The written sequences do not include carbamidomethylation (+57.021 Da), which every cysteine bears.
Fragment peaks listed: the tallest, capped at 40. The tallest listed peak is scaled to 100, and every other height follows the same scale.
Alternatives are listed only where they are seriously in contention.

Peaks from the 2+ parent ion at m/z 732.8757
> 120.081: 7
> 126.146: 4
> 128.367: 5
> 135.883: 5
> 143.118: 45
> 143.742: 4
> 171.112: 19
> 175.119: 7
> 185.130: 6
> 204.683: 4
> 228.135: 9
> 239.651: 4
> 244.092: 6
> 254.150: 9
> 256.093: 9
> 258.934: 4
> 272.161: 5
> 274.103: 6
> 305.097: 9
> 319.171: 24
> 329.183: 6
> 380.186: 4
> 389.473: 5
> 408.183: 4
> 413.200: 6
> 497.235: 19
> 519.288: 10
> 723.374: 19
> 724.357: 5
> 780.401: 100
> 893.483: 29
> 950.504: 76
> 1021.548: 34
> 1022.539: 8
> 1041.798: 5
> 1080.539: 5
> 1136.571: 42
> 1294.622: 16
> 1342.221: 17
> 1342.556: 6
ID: GLGTDAGLGGFSIGSR
Match probability: 99%
Theoretical neutral mass: 1463.7369 Da; Error: -0.0 ppm; Explained intensity: 80%; Backbone bonds with an ion: 11 of 15; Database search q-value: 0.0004; Protein match: Kinesin-like protein (SMACR_04781, A0A8S9A8R2); Residues: 868-883; Taxon: Sordaria macrospora; Stretches of unproven order: G1-L2, G10-F11, S12-I13, G14-S15
Labelled peaks: 120.081 immonium F, 143.118 a2, 171.112 b2, 175.119 y1, 228.135 b3, 244.092 internal DAG, 254.150 internal LGT-H2O, 256.093 internal GTD-H2O, 272.161 internal LGT, 274.103 internal GTD, 319.171 y3, 329.183 b4, 497.235 b6-H2O, 519.288 y5, 723.374 y7, 724.357 precursor-NH3^2, 780.401 y8, 893.483 y9, 950.504 y10, 1021.548 y11, 1136.571 y12

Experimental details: The sample originates from Sordaria macrospora. Sample conditions: genotype: wild type; medium: SWG medium. Proteolysis was carried out with trypsin. The spectra come from Q Exactive HF, and fragmentation was by HCD.